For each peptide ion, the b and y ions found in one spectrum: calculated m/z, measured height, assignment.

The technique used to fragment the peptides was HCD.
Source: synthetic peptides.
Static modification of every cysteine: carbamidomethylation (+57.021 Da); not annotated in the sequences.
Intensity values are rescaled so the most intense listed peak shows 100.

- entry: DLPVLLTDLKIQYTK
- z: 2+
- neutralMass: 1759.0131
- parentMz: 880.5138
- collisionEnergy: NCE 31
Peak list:
147.113; 10 [y1],
229.118; 13 [b2],
248.160; 13 [y2],
326.171; 34 [b3],
411.224; 12 [y3],
425.239; 37 [b4],
538.324; 29 [b5],
539.282; 9 [y4],
555.314; 2 [y9^2],
611.856; 4 [y10^2],
651.408; 8 [b6],
652.366; 15 [y5],
668.398; 24 [y11^2],
717.932; 3 [y12^2],
752.455; 3 [b7],
766.458; 100 [y13^2],
780.461; 11 [y6],
823.000; 5 [y14^2],
867.482; 3 [b8],
893.545; 14 [y7],
980.566; 4 [b9],
1008.572; 16 [y8],
1109.620; 47 [y9],
1222.704; 40 [y10],
1335.788; 25 [y11],
1349.804; 3 [b12],
1434.857; 5 [y12],
1531.909; 6 [y13]

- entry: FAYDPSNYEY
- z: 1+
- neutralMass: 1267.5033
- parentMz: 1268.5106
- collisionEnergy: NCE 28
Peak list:
219.113; 13 [b2],
311.124; 3 [y2],
382.176; 5 [b3],
474.187; 2 [y3],
497.203; 23 [b4],
588.230; 3 [y4],
594.256; 5 [b5],
675.262; 2 [y5],
681.288; 10 [b6],
772.315; 100 [y6],
795.331; 21 [b7],
887.342; 12 [y7],
958.394; 30 [b8],
1050.405; 3 [y8],
1087.437; 14 [b9]

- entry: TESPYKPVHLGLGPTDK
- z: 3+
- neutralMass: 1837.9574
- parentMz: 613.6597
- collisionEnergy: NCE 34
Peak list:
147.113; 19 [y1],
231.098; 100 [b2],
262.140; 14 [y2],
318.130; 20 [b3],
363.187; 4 [y3],
460.240; 19 [y4],
469.259; 16 [y9^2],
517.262; 38 [y5],
518.793; 1 [y10^2],
520.264; 5 [b9^2],
567.319; 23 [y11^2],
576.806; 1 [b10^2],
605.317; 4 [b11^2],
630.346; 14 [y6],
631.367; 28 [y12^2],
687.367; 81 [y7],
690.370; 3 [b13^2],
712.898; 11 [y13^2],
761.425; 24 [y14^2],
800.451; 45 [y8],
804.941; 27 [y15^2],
869.462; 1 [y16^2],
902.462; 7 [b8],
937.510; 17 [y9],
1036.579; 5 [y10],
1039.521; 4 [b9],
1133.631; 68 [y11],
1261.726; 6 [y12],
1424.790; 4 [y13]

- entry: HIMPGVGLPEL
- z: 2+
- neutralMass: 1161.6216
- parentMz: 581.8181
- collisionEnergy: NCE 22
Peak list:
132.102; 3 [y1],
346.681; 1 [b7^2],
358.197; 92 [y3],
382.191; 5 [b3],
403.223; 3 [b8^2],
451.749; 3 [b9^2],
471.281; 1 [y4],
516.271; 2 [b10^2],
528.303; 2 [y5],
635.333; 6 [b6],
692.355; 8 [b7],
781.445; 4 [y8],
805.439; 100 [b8],
1031.534; 5 [b10]

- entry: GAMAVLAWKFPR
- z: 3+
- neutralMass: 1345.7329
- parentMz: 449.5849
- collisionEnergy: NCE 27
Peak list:
129.066; 15 [b2],
175.119; 2 [y1],
260.106; 5 [b3],
272.172; 7 [y2],
331.143; 2 [b4],
367.211; 5 [y5^2],
402.729; 12 [y6^2],
419.240; 16 [y3],
459.271; 31 [y7^2],
508.806; 40 [y8^2],
544.324; 100 [y9^2],
547.335; 18 [y4],
609.844; 62 [y10^2],
733.414; 23 [y5],
804.452; 26 [y6],
917.536; 15 [y7],
1016.604; 3 [y8],
1087.641; 1 [y9]

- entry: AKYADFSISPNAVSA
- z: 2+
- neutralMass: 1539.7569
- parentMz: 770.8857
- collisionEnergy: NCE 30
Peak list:
177.087; 100 [y2],
200.139; 27 [b2],
276.155; 17 [y3],
363.203; 14 [b3],
434.240; 11 [b4],
540.772; 6 [b10^2],
549.267; 15 [b5],
558.288; 35 [y6],
597.793; 19 [b11^2],
633.312; 67 [b12^2],
645.320; 32 [y7],
696.335; 27 [b6],
783.367; 18 [b7],
896.451; 45 [b8],
983.483; 65 [b9],
1194.579; 21 [b11],
1265.616; 69 [b12],
1364.684; 17 [b13]

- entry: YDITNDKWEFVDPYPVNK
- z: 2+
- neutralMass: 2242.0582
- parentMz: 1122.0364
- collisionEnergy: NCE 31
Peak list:
147.113; 3 [y1],
261.156; 35 [y2],
279.098; 13 [b2],
360.224; 4 [y3],
392.182; 6 [b3],
457.277; 100 [y4],
493.229; 4 [b4],
607.272; 2 [b5],
620.340; 5 [y5],
706.330; 2 [b11^2],
717.393; 71 [y6],
722.299; 7 [b6],
761.390; 2 [y12^2],
763.844; 3 [b12^2],
832.420; 13 [y7],
850.394; 4 [b7],
926.449; 3 [y15^2],
931.488; 4 [y8],
982.991; 3 [y16^2],
1036.473; 10 [b8],
1078.557; 9 [y9],
1165.516; 10 [b9],
1207.599; 7 [y10],
1312.584; 5 [b10],
1393.679; 11 [y11],
1411.653; 7 [b11],
1521.774; 3 [y12],
1526.680; 17 [b12],
1636.801; 1 [y13],
1750.844; 2 [y14],
1786.796; 4 [b14]

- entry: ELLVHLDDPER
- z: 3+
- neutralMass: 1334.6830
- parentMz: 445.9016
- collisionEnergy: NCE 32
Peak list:
175.119; 16 [y1],
201.111; 10 [y3^2],
243.134; 2 [b2],
304.162; 7 [y2],
401.214; 100 [y3],
441.209; 75 [y7^2],
490.743; 17 [y8^2],
516.241; 13 [y4],
547.285; 9 [y9^2],
631.268; 22 [y5],
744.352; 36 [y6],
881.411; 9 [y7]

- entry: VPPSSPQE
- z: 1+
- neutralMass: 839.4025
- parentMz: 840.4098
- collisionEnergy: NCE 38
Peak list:
197.128; 32 [b2],
276.119; 14 [y2],
373.172; 64 [y3],
460.204; 12 [y4],
644.289; 16 [y6],
741.341; 100 [y7]

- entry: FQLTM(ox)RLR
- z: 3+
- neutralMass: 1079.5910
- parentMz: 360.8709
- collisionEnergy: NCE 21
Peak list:
175.119; 2 [y1],
276.134; 12 [b2],
346.697; 9 [y5^2],
403.239; 100 [y6^2],
467.269; 56 [y7^2]

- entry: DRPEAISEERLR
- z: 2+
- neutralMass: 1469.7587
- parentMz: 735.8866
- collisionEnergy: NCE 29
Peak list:
175.119; 3 [y1],
272.135; 11 [b2],
288.203; 3 [y2],
444.304; 5 [y3],
498.231; 5 [b4],
573.347; 6 [y4],
592.289; 2 [b10^2],
600.323; 11 [y10^2],
648.831; 6 [b11^2],
678.373; 100 [y11^2],
898.427; 6 [b8],
973.543; 3 [y8],
1027.469; 3 [b9],
1199.638; 12 [y10]

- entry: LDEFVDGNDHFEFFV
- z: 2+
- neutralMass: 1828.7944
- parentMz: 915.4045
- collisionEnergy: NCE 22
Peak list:
118.086; 4 [y1],
229.118; 21 [b2],
265.155; 100 [y2],
358.161; 46 [b3],
412.223; 30 [y3],
505.229; 39 [b4],
604.298; 32 [b5],
709.797; 23 [b12^2],
719.325; 26 [b6],
783.331; 86 [b13^2],
801.349; 10 [y13^2],
825.393; 3 [y6],
856.865; 94 [b14^2],
858.862; 4 [y14^2],
940.420; 4 [y7],
1054.463; 4 [y8],
1111.484; 34 [y9],
1226.511; 76 [y10],
1289.543; 6 [b11],
1325.580; 34 [y11],
1418.586; 38 [b12],
1472.648; 14 [y12],
1565.654; 47 [b13]

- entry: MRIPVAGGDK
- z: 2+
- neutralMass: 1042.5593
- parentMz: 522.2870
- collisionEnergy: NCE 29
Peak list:
147.113; 59 [y1],
262.140; 26 [y2],
288.149; 25 [b2],
319.161; 14 [y3],
363.210; 3 [b7^2],
376.183; 39 [y4],
401.233; 17 [b3],
447.220; 33 [y5],
456.767; 6 [y9^2],
498.286; 2 [b4],
546.288; 3 [y6],
597.354; 38 [b5],
643.341; 41 [y7],
668.391; 42 [b6],
725.413; 21 [b7],
756.425; 28 [y8],
782.434; 31 [b8],
897.461; 100 [b9]